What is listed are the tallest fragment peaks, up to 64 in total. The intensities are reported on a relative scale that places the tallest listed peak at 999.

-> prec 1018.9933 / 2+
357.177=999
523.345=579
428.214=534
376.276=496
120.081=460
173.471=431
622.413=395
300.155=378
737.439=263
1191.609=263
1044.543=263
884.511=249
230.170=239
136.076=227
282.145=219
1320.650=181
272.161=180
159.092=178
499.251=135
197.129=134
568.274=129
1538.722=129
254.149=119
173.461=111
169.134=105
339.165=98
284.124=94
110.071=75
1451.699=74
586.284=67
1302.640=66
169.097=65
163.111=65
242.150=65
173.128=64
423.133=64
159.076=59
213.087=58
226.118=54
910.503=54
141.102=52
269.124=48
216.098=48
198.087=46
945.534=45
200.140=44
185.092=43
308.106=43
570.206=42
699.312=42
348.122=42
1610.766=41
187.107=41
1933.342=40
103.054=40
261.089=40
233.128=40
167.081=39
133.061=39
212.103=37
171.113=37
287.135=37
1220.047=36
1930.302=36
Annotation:
120.081 imm. F
159.076 a2
171.113 int(IG)
230.170 cleaved tag
242.150 int(IGA)
261.089 int(ME)
272.161 a3
282.145 b3-H2O
287.135 int(GAAS)
300.155 b3
308.106 int(FC[Carbamidomethyl])
339.165 b4-H2O
348.122 int(SME)
357.177 b4
376.276 y1
423.133 int(C[Carbamidomethyl]FD)
428.214 b5
499.251 b6
523.345 y2
568.274 b7-H2O
570.206 int(FC[Carbamidomethyl]FD)
586.284 b7
622.413 y3
699.312 b8-H2O
737.439 y4
884.511 y5
1044.543 y6
1191.609 y7
1302.640 y8-H2O
1320.650 y8
1451.699 y9
1538.722 y10
Peptide matches:
#1 [Acetyl]-GSIGAASMEFC[Carbamidomethyl]FDVFK[TMT6plex] | fairly confident, 90%
Calculated mass: 2035.9586 Da | Share of listed intensity explained: 73% | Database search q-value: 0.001 | Protein: Ovalbumin (SERPINB14, P01012) | Taxon: Gallus gallus

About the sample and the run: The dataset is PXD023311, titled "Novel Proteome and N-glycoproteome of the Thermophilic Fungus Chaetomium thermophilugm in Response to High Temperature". Taxon: Thermochaetoides thermophila. Sample conditions: strain: CGMCC 3.17990; material: mycelium; medium: CCM medium; time: 3 days growth; temperature: 30, 50 and 55 °C mixed in one TMT set; fraction: 2. Cleavage enzyme: trypsin. Instrument = Q Exactive Plus; fragmentation = HCD.